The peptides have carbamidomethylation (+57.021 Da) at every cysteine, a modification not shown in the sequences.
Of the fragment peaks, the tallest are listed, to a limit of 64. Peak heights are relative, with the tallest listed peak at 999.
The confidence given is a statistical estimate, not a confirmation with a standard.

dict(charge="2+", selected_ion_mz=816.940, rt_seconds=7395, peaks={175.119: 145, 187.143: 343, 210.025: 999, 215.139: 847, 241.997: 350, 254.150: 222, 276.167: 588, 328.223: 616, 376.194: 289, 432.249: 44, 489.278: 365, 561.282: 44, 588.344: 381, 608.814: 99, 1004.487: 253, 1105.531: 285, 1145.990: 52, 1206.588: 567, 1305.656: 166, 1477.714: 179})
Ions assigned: 432.249 [y4]; 561.282 [y5 +E]; 1004.487 [y10]; 1105.531 [y11 +T]; 1206.588 [y12 +T]; 1305.656 [y13 +V]; 215.139 [b2 +TL]; 328.223 [b3 +L]; 187.143 [a2]
Match: TLLVTTGSEAVEN[Deamidated]AVK
Confidence: strong, 85%
Elemental formula: C70H121N17O27
Monoisotopic mass: 1631.8618 Da
Source protein: 5-aminovalerate aminotransferase DavT (davT, Q88RB9)
Position in protein: 106-121
Organism: Pseudomonas putida
Residues whose order the peaks leave open: T1-L2, G7-V11, N13-K16

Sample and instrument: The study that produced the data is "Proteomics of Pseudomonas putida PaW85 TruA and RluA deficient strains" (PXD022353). The biological material was derived from Pseudomonas putida KT2440. Experimental condition: strain: PaW85 (KT2440 isogenic); material: whole cells; genotype: truA deletion; medium: M9 glucose + casamino acids; time: mid-log phase. The digest was prepared with trypsin. MS used: LTQ Orbitrap XL.